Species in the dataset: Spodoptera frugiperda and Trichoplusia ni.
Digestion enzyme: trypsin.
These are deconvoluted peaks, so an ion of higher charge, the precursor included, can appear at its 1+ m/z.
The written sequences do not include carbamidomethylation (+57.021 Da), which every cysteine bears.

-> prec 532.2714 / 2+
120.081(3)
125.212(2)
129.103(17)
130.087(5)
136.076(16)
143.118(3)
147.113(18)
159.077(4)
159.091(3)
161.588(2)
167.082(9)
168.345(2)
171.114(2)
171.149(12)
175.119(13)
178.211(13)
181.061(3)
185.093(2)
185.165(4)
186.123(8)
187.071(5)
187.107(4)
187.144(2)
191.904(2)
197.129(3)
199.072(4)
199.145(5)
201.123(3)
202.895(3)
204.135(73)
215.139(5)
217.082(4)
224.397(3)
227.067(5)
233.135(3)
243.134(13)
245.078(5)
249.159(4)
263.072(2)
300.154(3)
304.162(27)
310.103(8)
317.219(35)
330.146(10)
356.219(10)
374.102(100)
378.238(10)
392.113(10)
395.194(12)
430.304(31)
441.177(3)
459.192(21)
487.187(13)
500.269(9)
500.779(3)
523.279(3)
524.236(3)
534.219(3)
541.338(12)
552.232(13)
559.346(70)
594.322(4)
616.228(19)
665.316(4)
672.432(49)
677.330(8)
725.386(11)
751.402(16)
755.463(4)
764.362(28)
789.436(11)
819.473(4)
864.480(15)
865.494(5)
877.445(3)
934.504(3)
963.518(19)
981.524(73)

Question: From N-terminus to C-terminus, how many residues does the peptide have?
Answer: The peptide is 9 residues long.

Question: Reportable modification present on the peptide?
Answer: Yes. Modification list: oxidation on M3.

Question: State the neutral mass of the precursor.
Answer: 1062.528 Da; that is (m/z − 1.00728) times 2.

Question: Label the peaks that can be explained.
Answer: 147.113 y1, 204.135 y2, 317.219 y3, 430.304 y4, 559.346 y5, 672.432 y6, 819.473 y7, 934.504 y8, 245.078 b2, 392.113 b3, 129.103 y1-H2O, 130.087 y1-NH3, 186.123 y2-H2O, 187.107 y2-NH3, 541.338 y5-H2O, 755.463 y7-CH4SO, 227.067 b2-H2O, 374.102 b3-H2O, 487.187 b4-H2O, 616.228 b5-H2O, 217.082 a2, 500.269 p-CH4SO++, 143.118 int(LG-CO), 171.114 int(LG), 215.139 int(IE-CO), 243.134 int(IE), 263.072 int(DM(+15.99)), 356.219 int(IEL)

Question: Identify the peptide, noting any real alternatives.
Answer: EDM(+15.99)IELLGK
ID confidence: very strong, 99%